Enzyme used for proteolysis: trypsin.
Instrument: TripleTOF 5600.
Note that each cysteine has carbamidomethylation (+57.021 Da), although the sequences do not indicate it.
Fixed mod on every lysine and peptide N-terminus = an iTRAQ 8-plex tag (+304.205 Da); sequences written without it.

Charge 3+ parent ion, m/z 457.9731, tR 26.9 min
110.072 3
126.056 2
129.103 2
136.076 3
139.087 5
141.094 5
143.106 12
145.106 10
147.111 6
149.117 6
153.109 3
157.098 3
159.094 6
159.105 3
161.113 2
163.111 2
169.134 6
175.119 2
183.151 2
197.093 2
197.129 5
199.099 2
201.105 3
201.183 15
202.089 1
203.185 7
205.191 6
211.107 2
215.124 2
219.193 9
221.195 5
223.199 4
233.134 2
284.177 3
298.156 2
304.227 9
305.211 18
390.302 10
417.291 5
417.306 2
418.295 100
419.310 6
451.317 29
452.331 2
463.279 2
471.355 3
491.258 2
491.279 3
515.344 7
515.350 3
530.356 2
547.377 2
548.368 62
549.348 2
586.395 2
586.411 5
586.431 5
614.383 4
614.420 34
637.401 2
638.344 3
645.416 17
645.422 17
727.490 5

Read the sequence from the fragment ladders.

The precursor at m/z 457.9731 with charge 3+ has a neutral mass of 1370.897 Da.

y series (read from the C-terminus; start 19.018, water plus a proton):
y1 451.317: +432.299 = K(+304.21)
y2 548.368: +97.051 = P
y3 645.422: +97.054 = P
Whole peptide (MH+) minus the last y ion: 726.48 = a gap of unknown composition

We read the b series from the N-terminus, starting from a proton (1.007):
b1 418.295: +417.288 = L/I with the terminal +304.21
b2 515.350: +97.055 = P
b3 614.420: +99.070 = V
b4 727.490: +113.070 = L/I
Last b -> MH+ - H2O (whole peptide): 626.40 = a gap of unknown composition

The peptide in the match is LPVLPPK, at 1370.911 Da by calculation. Note that the steps do not separate L from I.

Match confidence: near certain
Fragment ions:
451.317  y1
548.368  y2
645.422  y3
418.295  b1
515.350  b2
614.420  b3
727.490  b4
530.356  y2-H2O
390.302  a1
586.431  a3
169.134  int PV-CO
197.129  int PV
305.211  whole tag